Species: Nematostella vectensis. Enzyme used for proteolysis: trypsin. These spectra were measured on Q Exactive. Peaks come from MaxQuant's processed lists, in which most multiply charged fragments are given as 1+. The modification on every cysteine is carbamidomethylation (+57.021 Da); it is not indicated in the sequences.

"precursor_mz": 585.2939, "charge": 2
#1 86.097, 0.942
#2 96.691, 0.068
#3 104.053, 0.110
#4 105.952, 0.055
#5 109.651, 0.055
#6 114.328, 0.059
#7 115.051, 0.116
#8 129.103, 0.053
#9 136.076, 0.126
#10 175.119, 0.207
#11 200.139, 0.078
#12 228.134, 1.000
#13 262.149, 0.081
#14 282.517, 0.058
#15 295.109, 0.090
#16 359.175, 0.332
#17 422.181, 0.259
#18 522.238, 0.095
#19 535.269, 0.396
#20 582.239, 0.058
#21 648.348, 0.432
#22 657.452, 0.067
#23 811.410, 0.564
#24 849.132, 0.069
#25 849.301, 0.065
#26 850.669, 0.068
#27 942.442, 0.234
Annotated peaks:
175.12: y1 +R
262.15: y2 +S
422.18: y3 +C
535.27: y4 +L
648.35: y5 +L
811.41: y6 +Y
942.44: y7 +M
115.05: b1 +(+43.01)-A
228.13: b2 +L
359.18: b3 +M
522.24: b4 +Y
200.14: a2
295.11: int. MY
86.10: imm(L/I)
104.05: imm(M)
136.08: imm(Y)
Candidate sequences:
* (+43.01)-ALMYLLCSR - highly likely
Elemental formula: C50H84N14O14S2; Mass error: -0.0 ppm; Species: Nematostella vectensis; Precursor neutral mass: 1168.573 Da